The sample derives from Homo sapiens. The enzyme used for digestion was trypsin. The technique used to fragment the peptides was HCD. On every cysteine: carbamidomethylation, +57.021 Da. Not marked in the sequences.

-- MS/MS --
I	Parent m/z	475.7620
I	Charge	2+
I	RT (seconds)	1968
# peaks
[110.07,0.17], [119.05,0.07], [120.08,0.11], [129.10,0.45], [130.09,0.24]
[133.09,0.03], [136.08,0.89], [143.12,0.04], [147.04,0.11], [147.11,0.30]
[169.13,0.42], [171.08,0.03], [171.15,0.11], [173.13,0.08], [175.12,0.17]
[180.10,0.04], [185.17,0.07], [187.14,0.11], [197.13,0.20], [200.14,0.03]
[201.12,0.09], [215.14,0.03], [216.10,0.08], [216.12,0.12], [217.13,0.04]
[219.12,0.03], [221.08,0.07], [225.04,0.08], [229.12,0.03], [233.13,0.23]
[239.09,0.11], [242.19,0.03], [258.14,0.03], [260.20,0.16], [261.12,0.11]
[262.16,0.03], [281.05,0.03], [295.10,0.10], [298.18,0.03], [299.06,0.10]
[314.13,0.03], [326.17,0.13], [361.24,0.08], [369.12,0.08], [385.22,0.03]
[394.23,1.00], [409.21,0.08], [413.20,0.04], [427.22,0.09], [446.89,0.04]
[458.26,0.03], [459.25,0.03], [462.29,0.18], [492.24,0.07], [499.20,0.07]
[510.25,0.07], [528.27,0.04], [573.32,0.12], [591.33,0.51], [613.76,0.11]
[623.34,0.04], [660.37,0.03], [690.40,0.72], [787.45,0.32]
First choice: YPVETTLK, 99%
Intensity explained: 71%
Backbone bonds with an ion: 7 of 7
From protein: Biorientation of chromosomes in cell division protein 1-like 1 (BOD1L1, Q8NFC6)
Protein positions: 2881-2888
Species: Homo sapiens
Stretches of unproven order: none
Assignments: y(1)-H2O+ 129.10 | y(1)-NH3+ 130.09 | imm Y 136.08 | y(1)+ 147.11 | internal PV-CO 169.13 | internal TL-CO 187.14 | internal PV 197.13 | internal VE-CO 201.12 | internal TL 215.14 | internal VE 229.12 | a(2)+ 233.13 | y(2)-H2O+ 242.19 | y(2)+ 260.20 | b(2)+ 261.12 | internal PVE 326.17 | y(3)+ 361.24 | y(7)-H2O++ 385.22 | y(7)++ 394.23 | internal PVET 427.22 | y(4)+ 462.29 | internal PVETT 528.27 | y(5)-H2O+ 573.32 | y(5)+ 591.33 | y(6)+ 690.40 | y(7)+ 787.45